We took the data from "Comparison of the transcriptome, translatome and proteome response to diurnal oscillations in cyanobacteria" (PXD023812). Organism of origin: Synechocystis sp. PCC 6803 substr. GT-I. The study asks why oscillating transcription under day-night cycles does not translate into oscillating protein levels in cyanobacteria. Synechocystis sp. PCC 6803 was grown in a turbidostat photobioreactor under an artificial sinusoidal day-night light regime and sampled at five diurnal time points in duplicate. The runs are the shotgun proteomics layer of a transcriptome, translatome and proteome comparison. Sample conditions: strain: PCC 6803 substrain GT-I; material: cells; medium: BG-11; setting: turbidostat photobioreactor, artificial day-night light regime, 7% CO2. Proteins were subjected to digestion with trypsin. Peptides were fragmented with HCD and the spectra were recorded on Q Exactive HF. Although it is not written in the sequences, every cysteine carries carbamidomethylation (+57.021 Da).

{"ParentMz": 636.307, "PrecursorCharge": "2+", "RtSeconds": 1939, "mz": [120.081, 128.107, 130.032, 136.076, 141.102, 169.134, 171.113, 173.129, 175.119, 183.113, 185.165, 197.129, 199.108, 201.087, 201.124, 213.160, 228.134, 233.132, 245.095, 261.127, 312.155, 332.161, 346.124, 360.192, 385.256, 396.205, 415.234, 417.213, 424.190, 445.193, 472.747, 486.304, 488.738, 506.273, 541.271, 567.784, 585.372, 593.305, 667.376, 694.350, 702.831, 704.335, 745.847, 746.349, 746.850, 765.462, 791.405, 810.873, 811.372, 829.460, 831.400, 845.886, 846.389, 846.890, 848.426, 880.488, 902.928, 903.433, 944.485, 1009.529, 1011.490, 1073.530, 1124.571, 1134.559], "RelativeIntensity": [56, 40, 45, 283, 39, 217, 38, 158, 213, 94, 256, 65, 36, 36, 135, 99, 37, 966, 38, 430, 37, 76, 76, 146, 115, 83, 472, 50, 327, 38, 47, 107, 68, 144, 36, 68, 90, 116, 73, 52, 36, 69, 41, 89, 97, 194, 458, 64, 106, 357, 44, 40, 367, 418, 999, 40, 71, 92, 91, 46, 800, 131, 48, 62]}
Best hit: M(+15.99)LYGPTSPYAR (99%)
Elemental formula: C57H86N14O17S
Calculated mass: 1270.6016 Da
Share of listed intensity explained: 52%
Bond coverage: 8 of 10
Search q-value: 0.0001
From protein: Processing protease (ymxG, P74016)
Residues: 222-232
Taxon: Synechocystis sp.
Measured neutral mass: 1270.599 Da
Stretches of unproven order: P8-A10
Annotated peaks:
* 848.426 = y8
* 233.132 = a2
* 1011.490 = y9
* 791.405 = y7
* 261.127 = b2
* 424.190 = b3
* 136.076 = immonium Y
* 175.119 = y1
* 360.192 = b3-CH4SO
* 506.273 = y4
* 593.305 = y5
* 396.205 = y7++
* 332.161 = int. PYA
* 197.129 = b2-CH4SO
* 694.350 = y6
* 417.213 = b4-CH4SO
* 1124.571 = y10
* 831.400 = y8-NH3
* 171.113 = int. PT-CO
* 199.108 = int. PT